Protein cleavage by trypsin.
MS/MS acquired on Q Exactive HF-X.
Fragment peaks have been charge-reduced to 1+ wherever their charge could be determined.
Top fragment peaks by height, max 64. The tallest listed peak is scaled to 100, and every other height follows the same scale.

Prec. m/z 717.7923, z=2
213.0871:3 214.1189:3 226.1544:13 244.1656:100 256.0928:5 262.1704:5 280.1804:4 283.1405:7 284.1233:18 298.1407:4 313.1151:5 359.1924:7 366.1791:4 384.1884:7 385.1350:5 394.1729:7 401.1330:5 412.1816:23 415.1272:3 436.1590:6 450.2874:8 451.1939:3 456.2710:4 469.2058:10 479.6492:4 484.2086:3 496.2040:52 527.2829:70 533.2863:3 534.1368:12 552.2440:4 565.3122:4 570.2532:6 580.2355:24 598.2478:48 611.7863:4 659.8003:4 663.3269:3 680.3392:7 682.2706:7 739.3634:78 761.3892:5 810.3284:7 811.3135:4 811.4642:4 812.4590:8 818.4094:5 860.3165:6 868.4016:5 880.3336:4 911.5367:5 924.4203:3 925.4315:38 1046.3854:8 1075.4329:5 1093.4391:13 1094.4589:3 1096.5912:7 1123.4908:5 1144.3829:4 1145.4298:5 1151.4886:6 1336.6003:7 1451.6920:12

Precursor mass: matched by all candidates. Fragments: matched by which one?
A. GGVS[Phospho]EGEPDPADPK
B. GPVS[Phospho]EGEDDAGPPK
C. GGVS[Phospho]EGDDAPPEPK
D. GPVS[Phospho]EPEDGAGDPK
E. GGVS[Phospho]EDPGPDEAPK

The answer is GGVS[Phospho]EGEPDPADPK, option A. Matches (b and y ions) = 7 for A, 1 for B, 4 for C, 2 for D and 3 for E.

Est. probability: 99%
Annotated peaks: 244.1656 = y2, 359.1924 = y3, 527.2829 = y5, 739.3634 = y7, 868.4016 = y8, 925.4315 = y9, 214.1189 = b3, 226.1544 = y2-H2O, 1123.4908 = y11-H3PO4, 611.7863 = y12-H3PO4(2+), 283.1405 = b4-H3PO4, 412.1816 = b5-H3PO4, 469.2058 = b6-H3PO4, 598.2478 = b7-H3PO4, 810.3284 = b9-H3PO4, 1093.4391 = b12-H3PO4, 213.0871 = internal PD, 284.1233 = internal GEP, 496.2040 = internal PDPAD